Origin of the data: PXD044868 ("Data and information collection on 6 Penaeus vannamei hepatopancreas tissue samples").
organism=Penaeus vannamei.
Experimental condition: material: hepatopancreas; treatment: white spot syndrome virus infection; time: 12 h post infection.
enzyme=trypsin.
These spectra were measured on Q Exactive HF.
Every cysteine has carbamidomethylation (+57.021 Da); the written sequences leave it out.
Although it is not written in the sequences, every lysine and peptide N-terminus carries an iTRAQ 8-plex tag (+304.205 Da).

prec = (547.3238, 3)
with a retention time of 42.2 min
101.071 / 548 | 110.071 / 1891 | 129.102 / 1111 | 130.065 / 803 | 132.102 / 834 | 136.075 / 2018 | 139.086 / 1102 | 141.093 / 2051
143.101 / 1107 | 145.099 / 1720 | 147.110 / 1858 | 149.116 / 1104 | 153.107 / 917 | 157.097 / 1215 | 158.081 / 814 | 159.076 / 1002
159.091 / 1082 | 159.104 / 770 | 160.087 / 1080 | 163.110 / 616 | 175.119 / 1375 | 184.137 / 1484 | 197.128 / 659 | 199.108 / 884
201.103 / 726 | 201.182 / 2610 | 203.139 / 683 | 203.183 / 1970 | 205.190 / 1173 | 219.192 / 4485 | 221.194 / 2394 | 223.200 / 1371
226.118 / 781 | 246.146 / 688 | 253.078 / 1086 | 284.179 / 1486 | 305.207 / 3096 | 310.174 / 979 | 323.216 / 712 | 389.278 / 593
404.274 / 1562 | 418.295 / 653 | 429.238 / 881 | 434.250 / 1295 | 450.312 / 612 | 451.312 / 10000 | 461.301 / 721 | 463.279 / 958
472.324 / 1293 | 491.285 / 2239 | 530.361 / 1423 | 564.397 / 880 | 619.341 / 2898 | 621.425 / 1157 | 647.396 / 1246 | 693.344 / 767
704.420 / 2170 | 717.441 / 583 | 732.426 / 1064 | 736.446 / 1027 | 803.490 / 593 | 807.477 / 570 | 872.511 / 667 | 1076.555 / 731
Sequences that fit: {"WQLTADGIK": "firm"}
Elemental formula: C61[13C]14H122N18[15N]2O20
Precursor mass error: -3.6 ppm
Backbone bonds with an ion: 7 of 8
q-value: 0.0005
From protein: Cathepsin D-like protein (C7M84_021052, A0A423SAG9)
Residues: 268-276
Protein's organism: Penaeus vannamei
Neutral mass: 1638.950 Da
Peak annotations:
451.312: y1
564.397: y2
736.446: y4
807.477: y5
491.285: b1
619.341: b2
732.426: b3
1076.555: b7
101.071: Q immonium
159.091: W immonium
305.207: intact tag